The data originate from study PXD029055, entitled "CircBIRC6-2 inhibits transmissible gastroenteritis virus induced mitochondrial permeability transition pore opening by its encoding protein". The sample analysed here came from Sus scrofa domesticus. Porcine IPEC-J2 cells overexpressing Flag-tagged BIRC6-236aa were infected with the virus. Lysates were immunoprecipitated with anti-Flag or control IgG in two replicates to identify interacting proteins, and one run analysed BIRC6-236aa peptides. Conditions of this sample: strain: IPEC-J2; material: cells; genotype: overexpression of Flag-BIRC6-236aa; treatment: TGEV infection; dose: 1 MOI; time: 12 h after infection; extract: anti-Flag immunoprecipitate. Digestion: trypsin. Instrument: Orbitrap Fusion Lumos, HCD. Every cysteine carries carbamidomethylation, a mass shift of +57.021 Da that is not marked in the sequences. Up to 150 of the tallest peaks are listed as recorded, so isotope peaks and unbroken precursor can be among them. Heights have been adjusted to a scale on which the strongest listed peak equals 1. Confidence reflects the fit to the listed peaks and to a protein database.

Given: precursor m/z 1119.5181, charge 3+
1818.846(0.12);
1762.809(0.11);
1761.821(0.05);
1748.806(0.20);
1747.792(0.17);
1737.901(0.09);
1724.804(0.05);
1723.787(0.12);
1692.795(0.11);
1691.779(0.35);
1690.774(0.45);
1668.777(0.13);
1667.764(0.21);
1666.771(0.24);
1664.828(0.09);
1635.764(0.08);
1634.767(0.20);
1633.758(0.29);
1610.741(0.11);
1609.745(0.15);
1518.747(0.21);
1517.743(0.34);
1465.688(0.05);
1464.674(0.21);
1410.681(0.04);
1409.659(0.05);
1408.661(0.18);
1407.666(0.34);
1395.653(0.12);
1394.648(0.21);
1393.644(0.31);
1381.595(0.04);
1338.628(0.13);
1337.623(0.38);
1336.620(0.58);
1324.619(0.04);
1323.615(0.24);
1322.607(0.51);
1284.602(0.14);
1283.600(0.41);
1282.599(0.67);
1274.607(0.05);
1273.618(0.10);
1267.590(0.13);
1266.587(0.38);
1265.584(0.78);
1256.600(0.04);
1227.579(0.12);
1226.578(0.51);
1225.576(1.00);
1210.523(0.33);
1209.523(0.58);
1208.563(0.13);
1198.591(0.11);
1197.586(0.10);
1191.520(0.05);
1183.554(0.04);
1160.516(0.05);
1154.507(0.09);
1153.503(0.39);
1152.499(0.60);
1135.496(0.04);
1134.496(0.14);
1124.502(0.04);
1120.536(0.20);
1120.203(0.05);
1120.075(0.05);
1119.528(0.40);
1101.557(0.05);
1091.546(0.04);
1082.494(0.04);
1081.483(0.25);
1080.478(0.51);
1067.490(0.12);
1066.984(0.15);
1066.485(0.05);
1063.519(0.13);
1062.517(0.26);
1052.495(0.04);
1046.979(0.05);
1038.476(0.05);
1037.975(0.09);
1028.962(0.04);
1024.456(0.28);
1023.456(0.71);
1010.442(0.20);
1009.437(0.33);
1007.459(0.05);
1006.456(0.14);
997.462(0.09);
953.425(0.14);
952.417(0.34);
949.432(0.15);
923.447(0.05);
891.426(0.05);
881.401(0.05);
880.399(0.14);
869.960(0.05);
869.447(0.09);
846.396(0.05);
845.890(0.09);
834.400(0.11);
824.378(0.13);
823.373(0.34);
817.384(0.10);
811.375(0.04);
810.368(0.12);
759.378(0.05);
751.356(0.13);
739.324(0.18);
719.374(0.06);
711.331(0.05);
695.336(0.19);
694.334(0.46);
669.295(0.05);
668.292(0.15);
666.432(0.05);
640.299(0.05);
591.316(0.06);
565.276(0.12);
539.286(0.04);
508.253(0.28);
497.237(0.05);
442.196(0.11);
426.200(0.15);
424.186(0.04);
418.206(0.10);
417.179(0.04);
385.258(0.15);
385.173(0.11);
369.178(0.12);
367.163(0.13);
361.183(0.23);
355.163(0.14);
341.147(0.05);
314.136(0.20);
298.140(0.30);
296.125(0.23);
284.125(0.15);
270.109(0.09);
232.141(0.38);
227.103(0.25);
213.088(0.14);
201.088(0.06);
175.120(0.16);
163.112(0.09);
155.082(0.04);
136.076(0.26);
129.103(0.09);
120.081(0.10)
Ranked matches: none found
Neutral mass: 3355.532 Da